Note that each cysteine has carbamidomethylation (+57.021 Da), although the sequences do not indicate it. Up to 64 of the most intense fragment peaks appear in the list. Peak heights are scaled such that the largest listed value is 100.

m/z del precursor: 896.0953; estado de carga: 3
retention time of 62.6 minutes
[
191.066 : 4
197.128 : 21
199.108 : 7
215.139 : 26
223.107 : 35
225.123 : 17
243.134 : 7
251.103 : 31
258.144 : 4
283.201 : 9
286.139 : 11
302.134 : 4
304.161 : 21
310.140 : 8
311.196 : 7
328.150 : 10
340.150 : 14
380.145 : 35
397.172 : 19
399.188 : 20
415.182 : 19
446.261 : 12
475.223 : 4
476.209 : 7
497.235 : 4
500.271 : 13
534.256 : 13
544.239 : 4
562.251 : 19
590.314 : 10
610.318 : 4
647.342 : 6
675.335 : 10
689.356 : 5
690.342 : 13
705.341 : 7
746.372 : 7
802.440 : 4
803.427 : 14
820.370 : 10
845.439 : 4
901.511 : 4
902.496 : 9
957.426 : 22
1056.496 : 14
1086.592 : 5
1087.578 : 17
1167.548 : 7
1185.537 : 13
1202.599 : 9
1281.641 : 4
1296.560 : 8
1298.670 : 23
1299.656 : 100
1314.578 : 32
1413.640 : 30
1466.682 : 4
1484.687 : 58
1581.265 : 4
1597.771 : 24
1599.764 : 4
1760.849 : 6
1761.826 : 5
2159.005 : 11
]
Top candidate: EIDGLPTEAYIAVEEVHDDGSPTTK
Probability: 99%
Molecular formula: C116H180N28O45 | Monoisotopic mass: 2685.2657 Da | Mass error: -0.6 ppm | Explained intensity: 51% | Backbone bonds with an ion: 15 of 24 | Order taken from the database: E1-I2, D3-G4, P6-A9, G20-S21, P22-K25
Fragment matches: internal PT (199.108) | a2 (215.139) | b2-H2O (225.123) | b2 (243.134) | y5-H2O 2+ (258.144) | internal IDG (286.139) | internal TEA (302.134) | internal PTE-H2O (310.140) | internal PTE (328.150) | b3-H2O (340.150) | b4-H2O (397.172) | internal PTEA (399.188) | b4 (415.182) | y4 (446.261) | internal PTEAY (562.251) | y6 (590.314) | internal PTEAYI (675.335) | y7 (705.341) | y8 (820.370) | y9 (957.426) | y10 (1056.496) | y11 (1185.537) | b11 (1202.599) | y12-H2O (1296.560) | y12 (1314.578) | y13 (1413.640) | y14-H2O (1466.682) | y14 (1484.687) | y15 (1597.771) | y16 (1760.849) | y20 (2159.005)

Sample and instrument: The sample was sourced from Schistosoma mansoni. Conditions of this sample: material: esophageal fragment; time: adult, 45 days after mouse infection. Enzymatic digestion was performed using trypsin.